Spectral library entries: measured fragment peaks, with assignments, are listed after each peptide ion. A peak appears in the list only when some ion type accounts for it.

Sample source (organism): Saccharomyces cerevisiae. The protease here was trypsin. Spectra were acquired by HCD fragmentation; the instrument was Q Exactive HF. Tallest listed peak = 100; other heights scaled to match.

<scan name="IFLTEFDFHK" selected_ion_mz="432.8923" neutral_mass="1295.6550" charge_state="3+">
<mz>102.0554 110.0717 120.0810 129.1025 130.0865 147.1129 187.1442 197.1287 215.1394 233.1650 261.1601 266.1602 284.1726 285.1338 346.1774 431.2393 693.3343 822.3767 923.4285</mz>
<rel_int>7 21 100 21 8 12 10 7 7 37 10 6 8 9 6 7 11 8 16</rel_int>
<assignment>"E immonium" "H immonium" "F immonium" "y1-H2O" "y1-NH3" "y1" "int(LT-CO)" "int(LT-H2O)" "int(LT)" "a2" "b2" "y2-H2O" "y2" "int(FH)" "y8^3+" "y3" "y5" "y6" "y7"</assignment>
</scan>
Reliability: secure